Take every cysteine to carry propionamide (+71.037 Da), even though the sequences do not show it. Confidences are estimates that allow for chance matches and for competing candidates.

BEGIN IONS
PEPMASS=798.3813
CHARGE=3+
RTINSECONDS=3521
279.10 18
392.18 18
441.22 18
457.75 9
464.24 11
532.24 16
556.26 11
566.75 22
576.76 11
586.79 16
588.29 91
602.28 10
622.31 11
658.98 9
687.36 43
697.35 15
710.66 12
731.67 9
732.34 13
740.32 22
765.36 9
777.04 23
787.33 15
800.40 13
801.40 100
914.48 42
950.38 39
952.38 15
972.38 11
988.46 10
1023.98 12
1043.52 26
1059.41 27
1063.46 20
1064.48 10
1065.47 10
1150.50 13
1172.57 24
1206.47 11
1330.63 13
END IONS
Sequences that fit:
* TVM[+15.9949]AHGCYLSAEELNVFHER, 0.99
Modified residues: oxidation on M3; Molecular formula: C103H157N29O33S2; Theoretical neutral mass: 2392.0940 Da; Precursor mass error: +11.7 ppm; Explained intensity: 72%; Species: Homo sapiens
Peak identities: y3 at 441.22 | y7^2 at 457.75 | b9^2 at 532.24 | b5 at 556.26 | b10-H2O^2 at 566.75 | y9^2 at 586.79 | y4 at 588.29 | b11-H2O^2 at 602.28 | y10^2 at 622.31 | y5 at 687.36 | y18^3 at 731.67 | b13^2 at 740.32 | precursor-CH4SO^3 at 777.04 | b7 at 787.33 | y6 at 801.40 | y7 at 914.48 | b8 at 950.38 | y8 at 1043.52 | b9 at 1063.46 | b10 at 1150.50 | y9 at 1172.57 | y11 at 1330.63
Apparently also in the isolation window: YDLFSDDYDTSEK, 2+, precursor 799.34. Ions: b2 at 279.10 | b3 at 392.18 | y4 at 464.24 | y8 at 972.38 | y9 at 1059.41 | y10 at 1206.47

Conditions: The specimen is from Homo sapiens. The sample: material: cerebral cortex; clinical group: chronic traumatic encephalopathy; extract: sarkosyl-insoluble fraction. Protein digestion was performed with trypsin. Measurements were performed with timsTOF Pro as the instrument.